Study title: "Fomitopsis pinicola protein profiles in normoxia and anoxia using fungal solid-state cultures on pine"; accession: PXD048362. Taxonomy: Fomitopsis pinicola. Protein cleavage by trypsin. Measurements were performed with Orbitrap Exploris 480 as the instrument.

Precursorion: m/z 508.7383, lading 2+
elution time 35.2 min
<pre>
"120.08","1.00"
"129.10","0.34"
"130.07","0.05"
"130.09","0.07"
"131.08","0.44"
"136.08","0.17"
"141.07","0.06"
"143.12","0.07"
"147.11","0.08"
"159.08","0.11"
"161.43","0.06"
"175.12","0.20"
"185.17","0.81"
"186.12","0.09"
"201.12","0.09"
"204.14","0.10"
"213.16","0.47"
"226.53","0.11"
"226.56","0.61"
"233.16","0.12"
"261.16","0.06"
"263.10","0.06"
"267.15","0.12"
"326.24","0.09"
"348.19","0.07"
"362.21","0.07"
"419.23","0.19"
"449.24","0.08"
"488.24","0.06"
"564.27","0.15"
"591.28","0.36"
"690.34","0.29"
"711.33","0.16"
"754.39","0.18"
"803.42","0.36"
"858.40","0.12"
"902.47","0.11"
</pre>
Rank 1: SAFFDTSNK - very high
Formula: C45H65N11O16 | Monoisotopic mass: 1015.4611 Da | Precursor mass error: +1.0 ppm | Backbone bonds with an ion: 6 of 8 | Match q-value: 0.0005 | Source protein: Amidohydrolase-related domain-containing protein (FOMPIDRAFT_1062698, S8DWF2) | Precursor neutral mass: 1015.462 Da | Order not fixed by the main ion series: S1-A2, S7-N8
Peaks accounted for:
ion	m/z
imm F	120.08
y1-18	129.10
y1-17	130.09
a2	131.08
b2-18	141.07
y1	147.11
b2	159.08
y3	348.19
y4	449.24
y5	564.27
y6	711.33
y7	858.40